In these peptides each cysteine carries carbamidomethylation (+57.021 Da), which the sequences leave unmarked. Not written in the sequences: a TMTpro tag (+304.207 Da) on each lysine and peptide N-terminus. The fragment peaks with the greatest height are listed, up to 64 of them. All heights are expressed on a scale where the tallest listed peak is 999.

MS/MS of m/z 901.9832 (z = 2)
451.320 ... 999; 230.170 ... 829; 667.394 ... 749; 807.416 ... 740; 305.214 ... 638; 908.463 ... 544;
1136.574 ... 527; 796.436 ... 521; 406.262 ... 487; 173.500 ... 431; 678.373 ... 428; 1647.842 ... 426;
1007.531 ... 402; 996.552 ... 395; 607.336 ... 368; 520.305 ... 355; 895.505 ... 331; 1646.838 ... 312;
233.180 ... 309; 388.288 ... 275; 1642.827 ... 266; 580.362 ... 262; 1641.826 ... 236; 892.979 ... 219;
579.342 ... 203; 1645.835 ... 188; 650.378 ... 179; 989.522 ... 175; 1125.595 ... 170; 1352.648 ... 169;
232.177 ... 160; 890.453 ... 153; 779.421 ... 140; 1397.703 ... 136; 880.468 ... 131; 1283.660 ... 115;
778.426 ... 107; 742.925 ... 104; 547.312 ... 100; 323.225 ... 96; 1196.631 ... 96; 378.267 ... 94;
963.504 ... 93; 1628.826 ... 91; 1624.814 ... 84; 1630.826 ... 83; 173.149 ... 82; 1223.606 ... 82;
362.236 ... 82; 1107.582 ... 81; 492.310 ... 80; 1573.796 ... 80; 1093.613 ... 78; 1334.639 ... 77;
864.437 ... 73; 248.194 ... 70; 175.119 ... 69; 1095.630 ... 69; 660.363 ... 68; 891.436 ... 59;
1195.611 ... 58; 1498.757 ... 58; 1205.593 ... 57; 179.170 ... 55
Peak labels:
305.214,tag ion
378.267,a1
406.262,b1
451.320,y1
492.310,a2
520.305,b2
579.342,a3
580.362,y2
607.336,b3
650.378,a4
660.363,b4-H2O
667.394,y3
678.373,b4
778.426,y4-H2O
779.421,a5
796.436,y4
807.416,b5
880.468,a6
890.453,b6-H2O
891.436,b6-NH3
892.979,prec-H2O²⁺
895.505,y5
908.463,b6
989.522,b7-H2O
996.552,y6
1007.531,b7
1107.582,y7-H2O
1125.595,y7
1136.574,b8
1195.611,a9
1196.631,y8
1205.593,b9-H2O
1223.606,b9
1283.660,y9
1334.639,b10-H2O
1352.648,b10
1397.703,y10
Matches:
1. TNSAETVESEK [0.99]
Modified residues: only the fixed ones | Precursor error: -2.0 ppm | Bonds covered: 10 of 10 | From protein: Ubiquitin carboxyl-terminal hydrolase MINDY-1 (Mindy1, Q5BJQ2) | Order taken from the database: none

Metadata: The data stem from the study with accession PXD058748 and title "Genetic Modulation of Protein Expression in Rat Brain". Taxon: Rattus norvegicus. Recorded for this sample: material: whole brain. Proteolytic enzyme: trypsin. Fragmentation by HCD; spectra measured on Orbitrap Fusion.